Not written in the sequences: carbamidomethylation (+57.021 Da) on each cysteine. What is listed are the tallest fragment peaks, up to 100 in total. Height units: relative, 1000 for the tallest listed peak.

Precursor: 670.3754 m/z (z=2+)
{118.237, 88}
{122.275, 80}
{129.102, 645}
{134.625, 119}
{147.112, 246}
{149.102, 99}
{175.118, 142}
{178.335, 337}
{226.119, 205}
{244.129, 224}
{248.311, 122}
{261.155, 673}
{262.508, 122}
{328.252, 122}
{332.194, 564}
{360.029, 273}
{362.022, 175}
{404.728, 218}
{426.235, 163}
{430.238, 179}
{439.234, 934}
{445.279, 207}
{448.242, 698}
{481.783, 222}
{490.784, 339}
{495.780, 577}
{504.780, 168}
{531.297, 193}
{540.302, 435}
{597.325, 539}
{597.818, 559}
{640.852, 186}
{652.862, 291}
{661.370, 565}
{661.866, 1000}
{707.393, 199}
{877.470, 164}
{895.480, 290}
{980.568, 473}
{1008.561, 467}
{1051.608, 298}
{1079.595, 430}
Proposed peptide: RLNVSHTSIANK
Confidence: 99%
Also possible: none in contention
Modifications: none
Molecular formula: C56H98N20O18
Mass error: -0.4 ppm
Intensity explained: 73%
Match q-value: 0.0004
Protein's organism: Vibrio cholerae
Stretches of unproven order: R1-H6
Marked peaks:
- y1 +K, 147.112
- y2 +N, 261.155
- y3 +A, 332.194
- y4 +I, 445.279
- b6, 707.393
- b7++ +T, 404.728
- b8 +S, 895.480
- b8++, 448.242
- b9 +I, 1008.561
- b9++, 504.780
- b10 +A, 1079.595
- b10++, 540.302
- b11++ +N, 597.325
- y1-H2O, 129.102
- y2-NH3, 244.129
- b8-H2O, 877.470
- b8-H2O++, 439.234
- b9-H2O++, 495.780
- b10-H2O++, 531.297
- a9, 980.568
- a10, 1051.608
- precursor-H2O++, 661.370
- precursor-NH3++, 661.866

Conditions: organism=Vibrio cholerae O1 biovar El Tor str. N16961. Conditions of this sample: strain: N16961; material: membrane fraction; fraction: gel band 10. Peptides were produced with trypsin as the protease. These spectra were measured on Orbitrap Fusion Lumos.